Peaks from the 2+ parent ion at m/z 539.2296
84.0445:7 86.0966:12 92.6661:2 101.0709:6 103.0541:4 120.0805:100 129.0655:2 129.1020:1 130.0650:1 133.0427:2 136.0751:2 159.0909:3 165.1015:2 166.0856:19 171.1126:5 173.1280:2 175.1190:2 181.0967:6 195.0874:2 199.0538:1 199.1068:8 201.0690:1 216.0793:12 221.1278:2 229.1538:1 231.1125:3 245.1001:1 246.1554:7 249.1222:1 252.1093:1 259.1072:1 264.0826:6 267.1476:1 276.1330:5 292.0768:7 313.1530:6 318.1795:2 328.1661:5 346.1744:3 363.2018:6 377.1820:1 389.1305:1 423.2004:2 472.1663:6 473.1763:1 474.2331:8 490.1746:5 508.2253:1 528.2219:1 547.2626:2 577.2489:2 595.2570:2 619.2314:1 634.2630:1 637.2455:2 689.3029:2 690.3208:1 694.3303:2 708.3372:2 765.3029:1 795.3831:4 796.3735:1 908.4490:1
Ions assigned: {"Q-17 immonium": 84.0445, "Q immonium": 101.0709, "F immonium": 120.0805, "a1": 133.0427, "y1": 166.0856, "internal PT-28": 171.1126, "internal PT-18": 181.0967, "internal PT": 199.1068, "internal TF-28": 221.1278, "internal TF-18": 231.1125, "internal TF": 249.1222, "a2": 264.0826, "internal FQ": 276.1330, "b2": 292.0768, "y2": 313.1530, "internal PTF-18": 328.1661, "internal PTF": 346.1744, "internal TFQ": 377.1820, "b3": 389.1305, "y3-18": 423.2004, "b4-18": 472.1663, "internal PTFQ": 474.2331, "b4": 490.1746, "b5-18": 619.2314, "b5": 637.2455, "b6": 765.3029}
Call: C(cam)MPTFQFF
Match confidence: 0.99
Mods: carbamidomethylation on C1
Elemental formula: C51H68N10O12S2
Calculated mass: 1076.4460 Da
Precursor mass error: -1.2 ppm
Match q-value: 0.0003
Organism: Homo sapiens
Specificity: one end was not made by the enzyme
Residues whose order the peaks leave open: C1-M2

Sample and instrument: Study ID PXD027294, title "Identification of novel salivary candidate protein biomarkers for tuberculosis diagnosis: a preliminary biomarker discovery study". The analysed material came from Homo sapiens. Sample conditions: material: saliva. Protein cleavage by trypsin. The peptide ions were fragmented by HCD; the mass spectrometer was Q Exactive.